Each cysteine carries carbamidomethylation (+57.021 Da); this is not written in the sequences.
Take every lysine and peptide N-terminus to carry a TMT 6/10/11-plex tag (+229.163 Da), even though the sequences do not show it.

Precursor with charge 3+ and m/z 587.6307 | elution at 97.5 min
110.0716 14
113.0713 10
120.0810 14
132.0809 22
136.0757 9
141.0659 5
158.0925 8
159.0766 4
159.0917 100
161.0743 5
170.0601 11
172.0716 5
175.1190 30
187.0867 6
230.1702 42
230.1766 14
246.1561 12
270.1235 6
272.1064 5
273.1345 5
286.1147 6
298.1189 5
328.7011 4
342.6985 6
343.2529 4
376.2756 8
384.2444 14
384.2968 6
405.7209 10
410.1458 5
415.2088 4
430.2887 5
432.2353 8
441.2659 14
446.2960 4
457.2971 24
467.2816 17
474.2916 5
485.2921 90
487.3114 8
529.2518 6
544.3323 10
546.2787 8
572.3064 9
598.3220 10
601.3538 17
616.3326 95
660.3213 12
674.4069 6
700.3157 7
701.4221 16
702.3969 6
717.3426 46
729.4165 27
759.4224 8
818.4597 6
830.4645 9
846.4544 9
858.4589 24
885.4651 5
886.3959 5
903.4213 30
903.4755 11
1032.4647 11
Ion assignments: 175.1190 = y(1), 246.1561 = y(2), 432.2353 = y(3), 546.2787 = y(4), 660.3213 = y(5), 717.3426 = y(6), 903.4213 = y(7), 1032.4647 = y(8), 384.2444 = b(2), 485.2921 = b(3), 616.3326 = b(4), 729.4165 = b(5), 858.4589 = b(6), 158.0925 = y(1)-NH3, 415.2088 = y(3)-NH3, 529.2518 = y(4)-NH3, 700.3157 = y(6)-NH3, 886.3959 = y(7)-NH3, 467.2816 = b(3)-H2O, 598.3220 = b(4)-H2O, 457.2971 = a(3), 701.4221 = a(5), 830.4645 = a(6), 141.0659 = int GT-H2O, 159.0766 = int GT, 172.0716 = int GN, 286.1147 = int GNN, 159.0917 = imm. W, 230.1702 = tag ion
Putative IDs:
* PGTMIEWGNNWAR (confident, 99%)
Modified residues: only the fixed ones
Formula: C76[13C]4H118N21[15N]O21S
Calculated mass: 1759.8667 Da
Precursor error: +2.0 ppm
Share of listed intensity explained: 70%
Backbone bonds with an ion: 11 of 12

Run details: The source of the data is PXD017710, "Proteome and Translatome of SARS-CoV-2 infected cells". The sample originates from Homo sapiens. The sample: run type: fraction series; material: cells; fraction: 7. Protein cleavage by trypsin. Data were collected with HCD fragmentation on Q Exactive HF.